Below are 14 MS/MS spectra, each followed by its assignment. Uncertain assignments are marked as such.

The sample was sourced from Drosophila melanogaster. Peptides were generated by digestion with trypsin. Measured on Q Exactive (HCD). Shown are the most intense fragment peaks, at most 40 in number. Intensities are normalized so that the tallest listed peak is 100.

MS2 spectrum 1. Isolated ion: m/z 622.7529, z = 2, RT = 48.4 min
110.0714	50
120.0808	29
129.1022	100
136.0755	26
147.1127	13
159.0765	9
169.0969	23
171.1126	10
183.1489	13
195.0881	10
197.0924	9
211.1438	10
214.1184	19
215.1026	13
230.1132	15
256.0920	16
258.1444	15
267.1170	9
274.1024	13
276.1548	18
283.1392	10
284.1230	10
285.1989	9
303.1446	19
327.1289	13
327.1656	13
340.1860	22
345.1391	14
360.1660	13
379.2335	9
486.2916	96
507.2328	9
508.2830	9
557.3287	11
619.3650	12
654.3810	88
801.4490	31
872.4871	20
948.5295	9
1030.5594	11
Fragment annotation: nothing assigned
ID: no reliable match

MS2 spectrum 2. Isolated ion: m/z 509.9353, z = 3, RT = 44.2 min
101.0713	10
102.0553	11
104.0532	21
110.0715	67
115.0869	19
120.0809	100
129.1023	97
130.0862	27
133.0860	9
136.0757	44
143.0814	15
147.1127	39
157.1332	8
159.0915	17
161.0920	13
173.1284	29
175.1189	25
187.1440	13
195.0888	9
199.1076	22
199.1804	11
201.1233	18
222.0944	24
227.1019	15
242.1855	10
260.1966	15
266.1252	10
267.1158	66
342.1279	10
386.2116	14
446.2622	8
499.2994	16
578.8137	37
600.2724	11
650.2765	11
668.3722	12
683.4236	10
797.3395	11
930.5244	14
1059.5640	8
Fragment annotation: nothing assigned
ID: not identified

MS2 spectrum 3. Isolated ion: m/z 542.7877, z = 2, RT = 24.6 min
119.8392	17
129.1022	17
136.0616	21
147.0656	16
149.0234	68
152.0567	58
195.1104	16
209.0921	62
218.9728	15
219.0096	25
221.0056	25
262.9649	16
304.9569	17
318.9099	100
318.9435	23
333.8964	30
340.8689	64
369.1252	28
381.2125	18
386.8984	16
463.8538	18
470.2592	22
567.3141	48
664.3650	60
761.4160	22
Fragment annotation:
m/z 470.2592: y4
m/z 567.3141: y5 +P
m/z 664.3650: y6 +P
m/z 761.4160: y7 +P
m/z 381.2125: y7(2+)
m/z 129.1022: y1-H2O
m/z 209.0921: b2-H2O
ID: EPPPPPPPEK (confidence 90%)

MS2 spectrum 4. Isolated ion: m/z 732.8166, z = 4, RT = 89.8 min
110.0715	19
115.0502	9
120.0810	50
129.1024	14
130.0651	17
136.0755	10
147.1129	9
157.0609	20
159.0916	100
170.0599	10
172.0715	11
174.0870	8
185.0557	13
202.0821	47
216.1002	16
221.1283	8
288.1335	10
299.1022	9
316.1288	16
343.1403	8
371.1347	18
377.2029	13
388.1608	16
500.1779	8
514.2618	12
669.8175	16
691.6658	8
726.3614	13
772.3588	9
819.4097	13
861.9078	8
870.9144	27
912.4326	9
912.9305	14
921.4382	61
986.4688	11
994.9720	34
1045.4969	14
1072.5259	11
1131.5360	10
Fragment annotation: nothing assigned
ID: none found

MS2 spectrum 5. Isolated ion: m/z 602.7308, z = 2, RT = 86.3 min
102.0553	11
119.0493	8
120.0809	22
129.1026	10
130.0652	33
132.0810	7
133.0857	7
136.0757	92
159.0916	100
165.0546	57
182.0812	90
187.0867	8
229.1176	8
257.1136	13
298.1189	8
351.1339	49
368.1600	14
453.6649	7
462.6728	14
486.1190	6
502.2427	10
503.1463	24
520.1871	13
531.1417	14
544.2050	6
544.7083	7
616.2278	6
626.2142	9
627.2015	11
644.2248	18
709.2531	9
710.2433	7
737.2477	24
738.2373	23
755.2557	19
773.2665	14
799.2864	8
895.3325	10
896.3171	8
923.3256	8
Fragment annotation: nothing assigned
ID: no confident match

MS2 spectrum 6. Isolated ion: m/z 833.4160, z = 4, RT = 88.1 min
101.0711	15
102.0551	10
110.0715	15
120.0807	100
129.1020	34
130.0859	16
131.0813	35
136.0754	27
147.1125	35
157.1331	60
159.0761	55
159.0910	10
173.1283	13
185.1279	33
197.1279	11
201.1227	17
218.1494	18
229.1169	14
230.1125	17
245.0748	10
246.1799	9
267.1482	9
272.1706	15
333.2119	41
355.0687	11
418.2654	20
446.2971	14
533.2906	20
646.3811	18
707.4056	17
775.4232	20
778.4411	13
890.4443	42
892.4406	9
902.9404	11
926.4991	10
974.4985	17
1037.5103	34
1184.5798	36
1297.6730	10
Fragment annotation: nothing assigned
ID: no peptide assigned

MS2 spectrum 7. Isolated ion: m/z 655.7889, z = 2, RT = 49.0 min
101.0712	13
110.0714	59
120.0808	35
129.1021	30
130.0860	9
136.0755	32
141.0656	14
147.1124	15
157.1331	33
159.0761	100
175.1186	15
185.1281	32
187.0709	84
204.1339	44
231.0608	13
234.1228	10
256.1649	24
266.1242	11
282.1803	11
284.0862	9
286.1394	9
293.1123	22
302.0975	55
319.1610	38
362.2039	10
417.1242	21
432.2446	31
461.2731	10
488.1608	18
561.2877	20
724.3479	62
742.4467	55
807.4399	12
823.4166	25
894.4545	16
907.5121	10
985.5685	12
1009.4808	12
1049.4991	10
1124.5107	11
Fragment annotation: nothing assigned
ID: no confident match

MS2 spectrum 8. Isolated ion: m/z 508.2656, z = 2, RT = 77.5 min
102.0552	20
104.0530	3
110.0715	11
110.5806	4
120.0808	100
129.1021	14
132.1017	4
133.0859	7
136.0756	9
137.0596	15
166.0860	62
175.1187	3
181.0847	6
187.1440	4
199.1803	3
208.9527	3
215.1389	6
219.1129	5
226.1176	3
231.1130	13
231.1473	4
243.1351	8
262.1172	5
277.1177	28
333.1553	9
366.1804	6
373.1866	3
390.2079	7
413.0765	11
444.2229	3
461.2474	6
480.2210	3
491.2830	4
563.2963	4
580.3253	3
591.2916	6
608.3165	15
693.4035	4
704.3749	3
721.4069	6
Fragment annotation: nothing assigned
ID: no peptide assigned

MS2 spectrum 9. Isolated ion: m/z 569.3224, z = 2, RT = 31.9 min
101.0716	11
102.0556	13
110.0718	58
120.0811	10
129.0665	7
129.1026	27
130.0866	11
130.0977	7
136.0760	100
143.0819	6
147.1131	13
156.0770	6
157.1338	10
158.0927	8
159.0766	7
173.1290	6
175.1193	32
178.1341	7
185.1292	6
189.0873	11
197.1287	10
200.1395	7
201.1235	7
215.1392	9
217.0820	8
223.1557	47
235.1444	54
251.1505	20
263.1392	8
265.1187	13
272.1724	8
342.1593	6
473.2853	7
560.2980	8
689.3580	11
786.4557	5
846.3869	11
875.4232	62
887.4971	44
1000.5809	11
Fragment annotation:
m/z 175.1193: y1 +R
m/z 786.4557: y7
m/z 887.4971: y8 +T
m/z 1000.5809: y9 +I
m/z 251.1505: b2 +HI
m/z 158.0927: y1-NH3
m/z 223.1557: a2
m/z 110.0718: immonium H
ID: HITSPNTIVR (confidence 85%); or something unlisted (confidence 15%)

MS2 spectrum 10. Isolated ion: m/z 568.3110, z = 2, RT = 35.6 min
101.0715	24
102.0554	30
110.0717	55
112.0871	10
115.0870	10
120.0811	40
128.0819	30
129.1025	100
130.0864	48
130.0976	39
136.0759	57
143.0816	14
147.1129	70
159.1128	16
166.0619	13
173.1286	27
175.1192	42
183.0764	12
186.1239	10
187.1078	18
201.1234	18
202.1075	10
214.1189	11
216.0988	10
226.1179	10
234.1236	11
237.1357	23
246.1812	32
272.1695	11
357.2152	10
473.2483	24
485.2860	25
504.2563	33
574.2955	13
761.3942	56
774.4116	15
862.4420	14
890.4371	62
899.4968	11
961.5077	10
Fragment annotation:
m/z 147.1129: y1 +K
m/z 246.1812: y2 +V
m/z 761.3942: b6
m/z 890.4371: b7 +E
m/z 129.1025: y1-H2O
m/z 130.0864: y1-NH3
m/z 357.2152: y3-H2O
m/z 961.5077: y8-H2O
m/z 862.4420: a7
m/z 101.0715: immonium Q
m/z 102.0554: immonium E
m/z 112.0871: immonium R-NH3
m/z 120.0811: immonium F
ID: RQLTFDEVK (confidence 70%); or something unlisted (confidence 30%)

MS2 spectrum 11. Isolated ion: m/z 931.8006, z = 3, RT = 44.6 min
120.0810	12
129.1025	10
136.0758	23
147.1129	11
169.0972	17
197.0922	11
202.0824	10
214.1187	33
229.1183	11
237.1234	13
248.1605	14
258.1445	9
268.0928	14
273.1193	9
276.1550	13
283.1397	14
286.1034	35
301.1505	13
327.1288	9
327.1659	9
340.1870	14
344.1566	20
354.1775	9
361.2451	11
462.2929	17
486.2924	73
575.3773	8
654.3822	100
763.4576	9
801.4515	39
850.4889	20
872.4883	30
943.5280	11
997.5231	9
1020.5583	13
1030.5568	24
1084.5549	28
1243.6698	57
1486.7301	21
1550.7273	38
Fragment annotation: nothing assigned
ID: none found

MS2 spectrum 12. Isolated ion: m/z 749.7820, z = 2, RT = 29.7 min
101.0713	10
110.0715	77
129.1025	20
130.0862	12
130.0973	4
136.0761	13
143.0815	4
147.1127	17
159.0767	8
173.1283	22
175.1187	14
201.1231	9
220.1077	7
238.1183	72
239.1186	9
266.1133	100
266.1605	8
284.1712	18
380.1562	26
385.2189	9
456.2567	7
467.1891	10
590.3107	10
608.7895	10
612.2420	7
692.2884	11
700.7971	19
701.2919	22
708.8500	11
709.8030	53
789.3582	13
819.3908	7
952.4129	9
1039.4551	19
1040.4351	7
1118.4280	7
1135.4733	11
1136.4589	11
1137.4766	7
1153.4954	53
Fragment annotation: nothing assigned
ID: no reliable match

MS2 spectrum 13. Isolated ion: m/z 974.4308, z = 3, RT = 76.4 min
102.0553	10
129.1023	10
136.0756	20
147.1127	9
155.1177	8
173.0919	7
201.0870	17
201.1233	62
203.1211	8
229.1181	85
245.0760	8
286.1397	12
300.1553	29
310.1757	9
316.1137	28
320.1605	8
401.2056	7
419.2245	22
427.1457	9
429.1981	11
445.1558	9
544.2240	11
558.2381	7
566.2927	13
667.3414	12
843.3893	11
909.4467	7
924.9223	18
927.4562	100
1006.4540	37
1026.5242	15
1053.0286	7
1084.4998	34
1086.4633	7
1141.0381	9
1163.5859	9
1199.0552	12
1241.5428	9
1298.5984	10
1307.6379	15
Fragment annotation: nothing assigned
ID: none found

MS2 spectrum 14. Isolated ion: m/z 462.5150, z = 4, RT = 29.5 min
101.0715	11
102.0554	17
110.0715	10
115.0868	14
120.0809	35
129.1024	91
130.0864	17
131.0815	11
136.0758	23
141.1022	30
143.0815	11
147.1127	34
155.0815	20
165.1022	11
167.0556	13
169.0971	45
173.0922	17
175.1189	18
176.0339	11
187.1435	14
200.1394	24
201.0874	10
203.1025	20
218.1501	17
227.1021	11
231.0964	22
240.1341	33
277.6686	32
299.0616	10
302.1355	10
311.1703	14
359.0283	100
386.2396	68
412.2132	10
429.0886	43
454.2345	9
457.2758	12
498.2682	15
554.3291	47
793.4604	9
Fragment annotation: nothing assigned
ID: not identified